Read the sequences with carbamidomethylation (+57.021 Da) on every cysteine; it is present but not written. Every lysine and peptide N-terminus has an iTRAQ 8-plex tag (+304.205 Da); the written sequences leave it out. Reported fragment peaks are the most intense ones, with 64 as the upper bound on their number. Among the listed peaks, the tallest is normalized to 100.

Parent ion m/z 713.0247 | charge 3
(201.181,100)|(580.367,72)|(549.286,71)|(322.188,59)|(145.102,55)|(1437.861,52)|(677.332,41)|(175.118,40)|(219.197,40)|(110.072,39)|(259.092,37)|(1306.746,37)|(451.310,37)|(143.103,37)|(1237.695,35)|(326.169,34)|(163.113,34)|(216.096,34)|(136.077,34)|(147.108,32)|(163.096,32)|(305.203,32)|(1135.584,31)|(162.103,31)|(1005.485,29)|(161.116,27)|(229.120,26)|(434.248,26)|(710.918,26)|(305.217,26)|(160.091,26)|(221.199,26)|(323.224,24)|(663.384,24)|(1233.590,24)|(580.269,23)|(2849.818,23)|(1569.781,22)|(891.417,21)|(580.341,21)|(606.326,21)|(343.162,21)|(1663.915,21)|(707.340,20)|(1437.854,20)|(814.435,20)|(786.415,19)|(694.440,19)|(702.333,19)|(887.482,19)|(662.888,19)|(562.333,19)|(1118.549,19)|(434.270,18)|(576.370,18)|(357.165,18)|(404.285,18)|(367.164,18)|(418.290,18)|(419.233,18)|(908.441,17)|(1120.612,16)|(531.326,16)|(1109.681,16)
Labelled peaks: 549.29 is b2 | 322.19 is y2 | 677.33 is b3 | 175.12 is y1 | 326.17 is internal PLD | 1135.58 is y9 | 1005.49 is y8-NH3 | 434.25 is b1 | 1233.59 is y10-NH3 | 580.27 is y4 | 891.42 is y7-NH3 | 343.16 is internal DIN | 887.48 is b5 | 1118.55 is y9-NH3 | 908.44 is y7
Possible peptides:
- EDQPLDINATREEFR | near certain, 99%
Chemical formula: C84[13C]7H145N26[15N]O32
Error: -10.8 ppm
Explained intensity: 25%
Bonds covered: 9 of 14
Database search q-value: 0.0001
From protein: 5-oxoprolinase (Ahy_A10g050848, A0A445BAM1)
Location: 423-437
Species: Arachis hypogaea
Observed mass: 2136.052 Da
Residues the ladder does not order: P4-L5, I7-N8, A9-R11

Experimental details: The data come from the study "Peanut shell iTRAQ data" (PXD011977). The biological material was derived from Arachis hypogaea. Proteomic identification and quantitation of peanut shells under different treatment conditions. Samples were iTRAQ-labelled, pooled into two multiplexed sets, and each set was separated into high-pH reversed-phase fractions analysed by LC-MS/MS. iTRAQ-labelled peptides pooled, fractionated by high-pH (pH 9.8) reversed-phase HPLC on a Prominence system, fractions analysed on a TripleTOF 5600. Sample details: run type: fraction series; material: shell; extract: high-pH reversed-phase peptide fraction; itraq channels: mixed treatment conditions. The proteins had been digested by trypsin. The instrument was TripleTOF 5600.